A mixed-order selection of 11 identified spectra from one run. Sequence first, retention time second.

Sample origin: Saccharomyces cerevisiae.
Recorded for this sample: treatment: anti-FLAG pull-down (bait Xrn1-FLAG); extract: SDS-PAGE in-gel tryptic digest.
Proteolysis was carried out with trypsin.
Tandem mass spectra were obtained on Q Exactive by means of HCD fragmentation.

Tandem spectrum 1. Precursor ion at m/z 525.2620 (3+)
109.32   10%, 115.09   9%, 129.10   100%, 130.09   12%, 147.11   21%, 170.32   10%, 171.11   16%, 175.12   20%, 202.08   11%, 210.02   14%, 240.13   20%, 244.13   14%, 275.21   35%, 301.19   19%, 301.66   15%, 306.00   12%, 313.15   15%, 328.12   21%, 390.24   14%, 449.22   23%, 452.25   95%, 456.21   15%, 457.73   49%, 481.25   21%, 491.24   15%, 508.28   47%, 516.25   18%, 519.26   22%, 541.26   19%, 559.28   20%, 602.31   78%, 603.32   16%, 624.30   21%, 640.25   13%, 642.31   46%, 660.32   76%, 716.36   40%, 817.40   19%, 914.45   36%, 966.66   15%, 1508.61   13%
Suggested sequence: KEEATTPTNPDDKK, probability 99%
Peak annotations:
109.32   10% "?", 115.09   9% "?", 129.10   100% "y1-18", 130.09   12% "y1-17", 147.11   21% "y1", 170.32   10% "?", 171.11   16% "?", 175.12   20% "?", 202.08   11% "?", 210.02   14% "?", 240.13   20% "b2-18", 244.13   14% "y4-18(2+)", 275.21   35% "y2", 301.19   19% "?", 301.66   15% "y5(2+)", 306.00   12% "?", 313.15   15% "internal PTN", 328.12   21% "internal PDD", 390.24   14% "y3", 449.22   23% "y8-17(2+)", 452.25   95% "?", 456.21   15% "internal PDDK", 457.73   49% "y8(2+)", 481.25   21% "?", 491.24   15% "?", 508.28   47% "?", 516.25   18% "?", 519.26   22% "precursor-18(3+)", 541.26   19% "b5-18", 559.28   20% "b5", 602.31   78% "y5", 603.32   16% "?", 624.30   21% "?", 640.25   13% "?", 642.31   46% "b6-18", 660.32   76% "b6", 716.36   40% "y6", 817.40   19% "y7", 914.45   36% "y8", 966.66   15% "?", 1508.61   13% "?"
tR = 44.4 min

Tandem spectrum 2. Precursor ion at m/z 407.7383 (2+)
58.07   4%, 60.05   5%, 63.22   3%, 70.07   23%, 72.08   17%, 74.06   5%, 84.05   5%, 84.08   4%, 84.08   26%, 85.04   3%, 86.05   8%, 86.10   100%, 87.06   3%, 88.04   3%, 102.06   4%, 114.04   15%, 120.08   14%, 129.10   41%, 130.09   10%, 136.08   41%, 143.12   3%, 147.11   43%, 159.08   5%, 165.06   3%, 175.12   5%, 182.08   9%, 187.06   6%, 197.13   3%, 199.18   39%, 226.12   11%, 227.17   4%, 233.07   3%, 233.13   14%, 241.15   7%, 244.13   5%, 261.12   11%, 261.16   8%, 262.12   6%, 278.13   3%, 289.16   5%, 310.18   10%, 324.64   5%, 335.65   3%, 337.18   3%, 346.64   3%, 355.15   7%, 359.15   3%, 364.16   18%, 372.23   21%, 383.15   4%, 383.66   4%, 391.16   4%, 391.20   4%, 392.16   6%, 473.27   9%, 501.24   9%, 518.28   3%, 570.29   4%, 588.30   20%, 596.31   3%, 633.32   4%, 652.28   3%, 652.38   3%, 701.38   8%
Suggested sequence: IIDTPQK, probability 98%
Peak annotations:
58.07   4% "?", 60.05   5% "?", 63.22   3% "?", 70.07   23% "Imm-P", 72.08   17% "?", 74.06   5% "Imm-T", 84.05   5% "Imm-Q-17", 84.08   4% "?", 84.08   26% "Imm-K-17", 85.04   3% "?", 86.05   8% "?", 86.10   100% "Imm-L/I", 87.06   3% "?", 88.04   3% "Imm-D", 102.06   4% "?", 114.04   15% "?", 120.08   14% "?", 129.10   41% "y1-18", 130.09   10% "y1-17", 136.08   41% "?", 143.12   3% "?", 147.11   43% "y1", 159.08   5% "?", 165.06   3% "?", 175.12   5% "?", 182.08   9% "?", 187.06   6% "?", 197.13   3% "?", 199.18   39% "a2", 226.12   11% "internal PQ", 227.17   4% "b2", 233.07   3% "?", 233.13   14% "?", 241.15   7% "?", 244.13   5% "?", 261.12   11% "?", 261.16   8% "?", 262.12   6% "?", 278.13   3% "?", 289.16   5% "?", 310.18   10% "?", 324.64   5% "?", 335.65   3% "?", 337.18   3% "?", 346.64   3% "?", 355.15   7% "?", 359.15   3% "?", 364.16   18% "?", 372.23   21% "y3", 383.15   4% "?", 383.66   4% "?", 391.16   4% "?", 391.20   4% "?", 392.16   6% "?", 473.27   9% "y4", 501.24   9% "?", 518.28   3% "?", 570.29   4% "y5-18", 588.30   20% "y5", 596.31   3% "?", 633.32   4% "?", 652.28   3% "?", 652.38   3% "?", 701.38   8% "y6"
tR = 51.5 min

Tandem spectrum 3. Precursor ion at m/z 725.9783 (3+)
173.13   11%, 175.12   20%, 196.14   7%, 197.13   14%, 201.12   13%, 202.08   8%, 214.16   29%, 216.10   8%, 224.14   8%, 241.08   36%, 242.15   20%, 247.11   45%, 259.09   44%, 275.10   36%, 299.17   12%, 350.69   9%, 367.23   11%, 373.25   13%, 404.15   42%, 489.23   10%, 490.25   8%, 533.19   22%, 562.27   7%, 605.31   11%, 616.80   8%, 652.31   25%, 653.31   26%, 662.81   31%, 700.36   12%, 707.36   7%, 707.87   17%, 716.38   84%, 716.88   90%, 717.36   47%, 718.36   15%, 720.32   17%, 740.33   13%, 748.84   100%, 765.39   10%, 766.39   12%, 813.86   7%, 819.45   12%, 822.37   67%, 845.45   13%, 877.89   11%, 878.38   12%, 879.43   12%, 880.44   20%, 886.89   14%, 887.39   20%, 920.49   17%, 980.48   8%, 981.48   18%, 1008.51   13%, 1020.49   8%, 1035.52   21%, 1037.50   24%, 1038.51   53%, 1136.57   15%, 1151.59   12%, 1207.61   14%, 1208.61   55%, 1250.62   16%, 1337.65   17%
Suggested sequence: [Gln->pyro-Glu]-QYEEFGDSNDYKNDDVVR, probability 99%
Peak annotations:
173.13   11% "?", 175.12   20% "y1", 196.14   7% "?", 197.13   14% "?", 201.12   13% "?", 202.08   8% "?", 214.16   29% "?", 216.10   8% "?", 224.14   8% "?", 241.08   36% "?", 242.15   20% "?", 247.11   45% "a2", 259.09   44% "?", 275.10   36% "b2", 299.17   12% "?", 350.69   9% "?", 367.23   11% "?", 373.25   13% "y3", 404.15   42% "b3", 489.23   10% "?", 490.25   8% "?", 533.19   22% "b4", 562.27   7% "y9(2+)", 605.31   11% "?", 616.80   8% "?", 652.31   25% "?", 653.31   26% "?", 662.81   31% "y11(2+)", 700.36   12% "?", 707.36   7% "?", 707.87   17% "?", 716.38   84% "?", 716.88   90% "?", 717.36   47% "?", 718.36   15% "?", 720.32   17% "y12(2+)", 740.33   13% "y13-17(2+)", 748.84   100% "y13(2+)", 765.39   10% "?", 766.39   12% "?", 813.86   7% "y14-17(2+)", 819.45   12% "?", 822.37   67% "y14(2+)", 845.45   13% "y7", 877.89   11% "y15-18(2+)", 878.38   12% "y15-17(2+)", 879.43   12% "?", 880.44   20% "?", 886.89   14% "y15(2+)", 887.39   20% "y15(2+) M+1", 920.49   17% "?", 980.48   8% "?", 981.48   18% "?", 1008.51   13% "y8", 1020.49   8% "?", 1035.52   21% "?", 1037.50   24% "?", 1038.51   53% "?", 1136.57   15% "?", 1151.59   12% "?", 1207.61   14% "?", 1208.61   55% "?", 1250.62   16% "?", 1337.65   17% "?"
tR = 82.7 min

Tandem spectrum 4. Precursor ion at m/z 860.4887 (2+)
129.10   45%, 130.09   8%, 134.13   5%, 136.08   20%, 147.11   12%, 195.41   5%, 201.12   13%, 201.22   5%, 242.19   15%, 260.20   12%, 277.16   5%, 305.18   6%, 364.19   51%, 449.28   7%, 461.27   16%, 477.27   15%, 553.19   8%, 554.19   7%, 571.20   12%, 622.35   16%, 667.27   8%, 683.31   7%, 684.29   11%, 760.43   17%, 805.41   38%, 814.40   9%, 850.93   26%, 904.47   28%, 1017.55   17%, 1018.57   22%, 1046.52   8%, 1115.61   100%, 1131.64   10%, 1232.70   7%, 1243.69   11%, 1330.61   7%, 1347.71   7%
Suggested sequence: SLYLKPNNSSATALLK, probability 99%
Peak annotations:
129.10   45% "y1-18", 130.09   8% "y1-17", 134.13   5% "?", 136.08   20% "Imm-Y", 147.11   12% "y1", 195.41   5% "?", 201.12   13% "b2", 201.22   5% "?", 242.19   15% "y2-18", 260.20   12% "y2", 277.16   5% "internal LY", 305.18   6% "?", 364.19   51% "b3", 449.28   7% "a4", 461.27   16% "?", 477.27   15% "b4", 553.19   8% "?", 554.19   7% "?", 571.20   12% "?", 622.35   16% "y12(2+)", 667.27   8% "?", 683.31   7% "?", 684.29   11% "?", 760.43   17% "y14(2+)", 805.41   38% "?", 814.40   9% "?", 850.93   26% "?", 904.47   28% "?", 1017.55   17% "?", 1018.57   22% "?", 1046.52   8% "?", 1115.61   100% "y11", 1131.64   10% "?", 1232.70   7% "?", 1243.69   11% "y12", 1330.61   7% "?", 1347.71   7% "?"
tR = 82.4 min

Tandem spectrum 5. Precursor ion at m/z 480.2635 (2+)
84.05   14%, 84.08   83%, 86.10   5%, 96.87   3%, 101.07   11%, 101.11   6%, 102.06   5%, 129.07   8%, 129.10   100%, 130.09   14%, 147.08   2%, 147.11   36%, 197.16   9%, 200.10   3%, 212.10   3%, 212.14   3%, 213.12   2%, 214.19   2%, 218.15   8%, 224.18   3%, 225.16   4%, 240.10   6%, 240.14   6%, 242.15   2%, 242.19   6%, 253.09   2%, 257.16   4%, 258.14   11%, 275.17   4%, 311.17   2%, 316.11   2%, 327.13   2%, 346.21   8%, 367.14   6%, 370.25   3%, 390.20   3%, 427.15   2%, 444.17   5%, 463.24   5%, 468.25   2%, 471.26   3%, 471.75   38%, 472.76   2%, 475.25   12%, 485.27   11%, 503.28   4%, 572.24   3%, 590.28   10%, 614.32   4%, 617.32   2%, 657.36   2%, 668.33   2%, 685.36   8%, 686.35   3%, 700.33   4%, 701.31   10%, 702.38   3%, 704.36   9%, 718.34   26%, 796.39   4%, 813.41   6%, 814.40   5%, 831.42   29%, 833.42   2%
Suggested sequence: KLQDEAQK, probability 99%
Peak annotations:
84.05   14% "Imm-E-18", 84.08   83% "Imm-K-17", 86.10   5% "Imm-L/I", 96.87   3% "?", 101.07   11% "Imm-Q", 101.11   6% "a1", 102.06   5% "Imm-E", 129.07   8% "?", 129.10   100% "y1-18", 130.09   14% "y1-17", 147.08   2% "?", 147.11   36% "y1", 197.16   9% "?", 200.10   3% "internal AQ", 212.10   3% "?", 212.14   3% "?", 213.12   2% "?", 214.19   2% "a2", 218.15   8% "?", 224.18   3% "b2-18", 225.16   4% "b2-17", 240.10   6% "?", 240.14   6% "?", 242.15   2% "internal LQ", 242.19   6% "b2", 253.09   2% "?", 257.16   4% "y2-18", 258.14   11% "y2-17", 275.17   4% "y2", 311.17   2% "?", 316.11   2% "internal DEA", 327.13   2% "?", 346.21   8% "y3", 367.14   6% "?", 370.25   3% "b3", 390.20   3% "?", 427.15   2% "?", 444.17   5% "internal QDEA", 463.24   5% "?", 468.25   2% "b4-17", 471.26   3% "precursor-18(2+)", 471.75   38% "precursor-17(2+)", 472.76   2% "?", 475.25   12% "y4", 485.27   11% "b4", 503.28   4% "?", 572.24   3% "?", 590.28   10% "y5", 614.32   4% "b5", 617.32   2% "?", 657.36   2% "a6", 668.33   2% "b6-17", 685.36   8% "b6", 686.35   3% "?", 700.33   4% "y6-18", 701.31   10% "y6-17", 702.38   3% "?", 704.36   9% "?", 718.34   26% "y6", 796.39   4% "b7-17", 813.41   6% "b7", 814.40   5% "y7-17", 831.42   29% "y7", 833.42   2% "?"
tR = 43.8 min

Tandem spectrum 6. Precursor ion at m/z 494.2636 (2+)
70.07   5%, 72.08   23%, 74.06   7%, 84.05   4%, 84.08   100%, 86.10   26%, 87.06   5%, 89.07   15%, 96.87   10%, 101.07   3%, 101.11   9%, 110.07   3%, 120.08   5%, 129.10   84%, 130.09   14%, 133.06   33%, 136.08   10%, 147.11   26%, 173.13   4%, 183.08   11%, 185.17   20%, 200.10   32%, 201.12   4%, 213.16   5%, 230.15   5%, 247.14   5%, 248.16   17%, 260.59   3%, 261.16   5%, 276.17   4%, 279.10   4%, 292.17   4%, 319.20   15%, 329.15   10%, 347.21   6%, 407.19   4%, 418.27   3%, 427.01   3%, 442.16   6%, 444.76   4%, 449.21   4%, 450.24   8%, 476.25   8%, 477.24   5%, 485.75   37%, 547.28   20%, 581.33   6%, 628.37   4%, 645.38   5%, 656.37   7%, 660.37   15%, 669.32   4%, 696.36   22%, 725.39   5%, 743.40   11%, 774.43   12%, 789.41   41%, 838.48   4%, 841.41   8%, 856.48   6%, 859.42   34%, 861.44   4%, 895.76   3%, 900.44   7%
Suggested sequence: KYDYVATK, probability 99%
Peak annotations:
70.07   5% "?", 72.08   23% "Imm-V", 74.06   7% "Imm-T", 84.05   4% "?", 84.08   100% "Imm-K-17", 86.10   26% "?", 87.06   5% "?", 89.07   15% "?", 96.87   10% "?", 101.07   3% "?", 101.11   9% "a1", 110.07   3% "?", 120.08   5% "?", 129.10   84% "y1-18", 130.09   14% "y1-17", 133.06   33% "?", 136.08   10% "Imm-Y", 147.11   26% "y1", 173.13   4% "?", 183.08   11% "?", 185.17   20% "?", 200.10   32% "?", 201.12   4% "y4-17(2+)", 213.16   5% "?", 230.15   5% "y2-18", 247.14   5% "?", 248.16   17% "y2", 260.59   3% "?", 261.16   5% "?", 276.17   4% "?", 279.10   4% "?", 292.17   4% "b2", 319.20   15% "y3", 329.15   10% "?", 347.21   6% "?", 407.19   4% "b3", 418.27   3% "y4", 427.01   3% "?", 442.16   6% "internal YDY", 444.76   4% "?", 449.21   4% "?", 450.24   8% "?", 476.25   8% "?", 477.24   5% "?", 485.75   37% "precursor-17(2+)", 547.28   20% "?", 581.33   6% "y5", 628.37   4% "?", 645.38   5% "?", 656.37   7% "?", 660.37   15% "?", 669.32   4% "b5", 696.36   22% "y6", 725.39   5% "?", 743.40   11% "?", 774.43   12% "?", 789.41   41% "?", 838.48   4% "?", 841.41   8% "b7", 856.48   6% "?", 859.42   34% "y7", 861.44   4% "?", 895.76   3% "?", 900.44   7% "?"
Apparently also in the isolation window: AQELAEATR (2+, m/z 494.76): b2 200.10, y2 276.17, b3 329.15, y3 347.21, y4 476.25, y5 547.28, y6 660.37, y7 789.41
tR = 53.8 min

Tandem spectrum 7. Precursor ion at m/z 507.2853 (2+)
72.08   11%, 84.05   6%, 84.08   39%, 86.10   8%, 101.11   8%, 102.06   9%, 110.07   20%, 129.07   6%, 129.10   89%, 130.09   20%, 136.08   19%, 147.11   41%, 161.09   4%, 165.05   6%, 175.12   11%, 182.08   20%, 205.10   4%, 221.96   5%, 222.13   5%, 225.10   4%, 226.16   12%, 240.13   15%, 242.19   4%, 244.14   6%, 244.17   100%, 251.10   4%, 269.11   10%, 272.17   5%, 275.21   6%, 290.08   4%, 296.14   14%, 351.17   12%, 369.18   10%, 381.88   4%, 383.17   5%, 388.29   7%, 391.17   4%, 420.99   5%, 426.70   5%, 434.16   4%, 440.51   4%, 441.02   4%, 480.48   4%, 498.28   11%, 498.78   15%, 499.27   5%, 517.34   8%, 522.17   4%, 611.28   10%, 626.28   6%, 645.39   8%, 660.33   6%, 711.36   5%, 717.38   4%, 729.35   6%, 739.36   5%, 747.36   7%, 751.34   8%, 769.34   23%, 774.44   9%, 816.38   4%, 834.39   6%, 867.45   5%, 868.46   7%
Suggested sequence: [Gln->pyro-Glu]-QKEQELKK, probability 99%
Peak annotations:
72.08   11% "?", 84.05   6% "a1", 84.08   39% "Imm-K-17", 86.10   8% "Imm-L/I", 101.11   8% "Imm-K", 102.06   9% "Imm-E", 110.07   20% "?", 129.07   6% "?", 129.10   89% "y1-18", 130.09   20% "y1-17", 136.08   19% "?", 147.11   41% "y1", 161.09   4% "?", 165.05   6% "?", 175.12   11% "?", 182.08   20% "?", 205.10   4% "?", 221.96   5% "?", 222.13   5% "b2-18", 225.10   4% "?", 226.16   12% "?", 240.13   15% "b2", 242.19   4% "?", 244.14   6% "?", 244.17   100% "?", 251.10   4% "?", 269.11   10% "?", 272.17   5% "?", 275.21   6% "y2", 290.08   4% "?", 296.14   14% "?", 351.17   12% "b3-18", 369.18   10% "b3", 381.88   4% "?", 383.17   5% "?", 388.29   7% "y3", 391.17   4% "?", 420.99   5% "?", 426.70   5% "?", 434.16   4% "?", 440.51   4% "?", 441.02   4% "?", 480.48   4% "?", 498.28   11% "precursor-18(2+)", 498.78   15% "precursor-17(2+)", 499.27   5% "?", 517.34   8% "y4", 522.17   4% "?", 611.28   10% "?", 626.28   6% "b5", 645.39   8% "y5", 660.33   6% "?", 711.36   5% "?", 717.38   4% "?", 729.35   6% "?", 739.36   5% "b6", 747.36   7% "?", 751.34   8% "?", 769.34   23% "?", 774.44   9% "y6", 816.38   4% "?", 834.39   6% "?", 867.45   5% "b7", 868.46   7% "?"
tR = 44.9 min

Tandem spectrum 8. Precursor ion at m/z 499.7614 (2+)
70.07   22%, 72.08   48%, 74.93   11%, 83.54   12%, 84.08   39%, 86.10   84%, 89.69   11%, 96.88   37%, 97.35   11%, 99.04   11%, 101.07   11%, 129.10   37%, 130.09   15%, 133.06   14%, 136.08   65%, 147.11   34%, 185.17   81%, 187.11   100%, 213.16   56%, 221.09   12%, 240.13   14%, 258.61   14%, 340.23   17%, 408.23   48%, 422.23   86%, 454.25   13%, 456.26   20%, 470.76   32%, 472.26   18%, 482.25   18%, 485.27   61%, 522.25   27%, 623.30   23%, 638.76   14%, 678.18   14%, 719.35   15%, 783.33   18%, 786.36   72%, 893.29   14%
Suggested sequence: LVYTSSNSK, probability 99%
Peak annotations:
70.07   22% "?", 72.08   48% "Imm-V", 74.93   11% "?", 83.54   12% "?", 84.08   39% "Imm-K-17", 86.10   84% "Imm-L/I", 89.69   11% "?", 96.88   37% "?", 97.35   11% "?", 99.04   11% "?", 101.07   11% "?", 129.10   37% "y1-18", 130.09   15% "y1-17", 133.06   14% "?", 136.08   65% "Imm-Y", 147.11   34% "y1", 185.17   81% "a2", 187.11   100% "?", 213.16   56% "b2", 221.09   12% "?", 240.13   14% "?", 258.61   14% "?", 340.23   17% "?", 408.23   48% "?", 422.23   86% "?", 454.25   13% "?", 456.26   20% "?", 470.76   32% "?", 472.26   18% "?", 482.25   18% "?", 485.27   61% "?", 522.25   27% "y5", 623.30   23% "y6", 638.76   14% "?", 678.18   14% "?", 719.35   15% "?", 783.33   18% "?", 786.36   72% "y7", 893.29   14% "?"
tR = 52.4 min

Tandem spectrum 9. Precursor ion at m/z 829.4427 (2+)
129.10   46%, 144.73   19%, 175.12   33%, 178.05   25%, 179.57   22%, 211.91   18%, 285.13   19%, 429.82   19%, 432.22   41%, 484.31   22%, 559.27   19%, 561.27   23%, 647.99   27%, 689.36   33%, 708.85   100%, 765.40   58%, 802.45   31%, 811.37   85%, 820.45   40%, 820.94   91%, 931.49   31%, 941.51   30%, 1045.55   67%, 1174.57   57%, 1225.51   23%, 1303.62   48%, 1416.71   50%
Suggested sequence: KILEENELKEQER, probability 99%
Peak annotations:
129.10   46% "?", 144.73   19% "?", 175.12   33% "y1", 178.05   25% "?", 179.57   22% "?", 211.91   18% "?", 285.13   19% "?", 429.82   19% "?", 432.22   41% "y3", 484.31   22% "b4", 559.27   19% "?", 561.27   23% "y4", 647.99   27% "?", 689.36   33% "y5", 708.85   100% "y11(2+)", 765.40   58% "y12(2+)", 802.45   31% "y6", 811.37   85% "?", 820.45   40% "precursor-18(2+)", 820.94   91% "precursor-17(2+)", 931.49   31% "y7", 941.51   30% "?", 1045.55   67% "?", 1174.57   57% "y9", 1225.51   23% "?", 1303.62   48% "y10", 1416.71   50% "y11"
tR = 61.5 min

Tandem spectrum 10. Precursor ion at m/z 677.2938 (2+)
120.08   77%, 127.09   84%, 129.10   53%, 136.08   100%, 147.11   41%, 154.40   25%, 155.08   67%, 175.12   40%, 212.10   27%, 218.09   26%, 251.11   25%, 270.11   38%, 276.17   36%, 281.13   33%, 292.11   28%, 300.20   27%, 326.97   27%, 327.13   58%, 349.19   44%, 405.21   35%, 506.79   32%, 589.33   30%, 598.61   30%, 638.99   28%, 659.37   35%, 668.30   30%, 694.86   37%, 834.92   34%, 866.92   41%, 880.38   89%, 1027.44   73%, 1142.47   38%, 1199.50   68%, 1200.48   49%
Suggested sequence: GPGDFSC[Carbamidomethyl]DLETR, probability 99%
Peak annotations:
120.08   77% "Imm-F", 127.09   84% "a2", 129.10   53% "?", 136.08   100% "?", 147.11   41% "?", 154.40   25% "?", 155.08   67% "b2", 175.12   40% "y1", 212.10   27% "b3", 218.09   26% "?", 251.11   25% "?", 270.11   38% "internal PGD", 276.17   36% "y2", 281.13   33% "?", 292.11   28% "?", 300.20   27% "?", 326.97   27% "?", 327.13   58% "b4", 349.19   44% "?", 405.21   35% "y3", 506.79   32% "?", 589.33   30% "?", 598.61   30% "?", 638.99   28% "?", 659.37   35% "?", 668.30   30% "?", 694.86   37% "?", 834.92   34% "?", 866.92   41% "?", 880.38   89% "y7", 1027.44   73% "y8", 1142.47   38% "y9", 1199.50   68% "y10", 1200.48   49% "?"
tR = 76.7 min

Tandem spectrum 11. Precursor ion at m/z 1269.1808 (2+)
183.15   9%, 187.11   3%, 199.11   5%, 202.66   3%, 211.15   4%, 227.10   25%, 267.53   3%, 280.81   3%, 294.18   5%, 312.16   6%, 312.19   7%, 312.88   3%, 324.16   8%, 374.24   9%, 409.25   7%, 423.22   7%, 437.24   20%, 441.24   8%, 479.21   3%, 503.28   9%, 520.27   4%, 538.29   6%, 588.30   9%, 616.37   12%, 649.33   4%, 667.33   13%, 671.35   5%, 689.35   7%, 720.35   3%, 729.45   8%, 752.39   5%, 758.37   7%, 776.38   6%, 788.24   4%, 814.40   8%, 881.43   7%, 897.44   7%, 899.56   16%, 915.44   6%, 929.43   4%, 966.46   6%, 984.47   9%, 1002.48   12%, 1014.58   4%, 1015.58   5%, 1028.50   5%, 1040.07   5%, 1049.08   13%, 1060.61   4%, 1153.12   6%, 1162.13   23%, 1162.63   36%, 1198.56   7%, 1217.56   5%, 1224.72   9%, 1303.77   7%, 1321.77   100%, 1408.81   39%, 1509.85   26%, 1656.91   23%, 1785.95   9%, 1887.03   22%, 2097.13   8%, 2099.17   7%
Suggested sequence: DVPEPITEFTSPPLDGLLLENIK, probability 99%
Peak annotations:
183.15   9% "internal PI-28", 187.11   3% "a2", 199.11   5% "internal PE-28", 202.66   3% "?", 211.15   4% "internal PI", 227.10   25% "internal PE", 267.53   3% "?", 280.81   3% "?", 294.18   5% "internal PIT-18", 312.16   6% "b3", 312.19   7% "internal PIT", 312.88   3% "?", 324.16   8% "internal PEP", 374.24   9% "y3", 409.25   7% "?", 423.22   7% "internal VPEP", 437.24   20% "internal PEPI", 441.24   8% "internal EPIT", 479.21   3% "internal TEFT", 503.28   9% "y4", 520.27   4% "?", 538.29   6% "internal PEPIT", 588.30   9% "internal PITEF", 616.37   12% "y5", 649.33   4% "?", 667.33   13% "internal PEPITE", 671.35   5% "?", 689.35   7% "internal PITEFT", 720.35   3% "?", 729.45   8% "y6", 752.39   5% "b7", 758.37   7% "?", 776.38   6% "?", 788.24   4% "?", 814.40   8% "?", 881.43   7% "b8", 897.44   7% "?", 899.56   16% "y8", 915.44   6% "?", 929.43   4% "?", 966.46   6% "?", 984.47   9% "?", 1002.48   12% "?", 1014.58   4% "y9", 1015.58   5% "y9 M+1", 1028.50   5% "b9", 1040.07   5% "y19-18(2+)", 1049.08   13% "y19(2+)", 1060.61   4% "?", 1153.12   6% "y21-18(2+)", 1162.13   23% "y21(2+)", 1162.63   36% "y21(2+) M+1", 1198.56   7% "b11-18", 1217.56   5% "?", 1224.72   9% "y11", 1303.77   7% "y12-18", 1321.77   100% "y12", 1408.81   39% "y13", 1509.85   26% "y14", 1656.91   23% "y15", 1785.95   9% "y16", 1887.03   22% "y17", 2097.13   8% "y19", 2099.17   7% "?"
tR = 108.2 min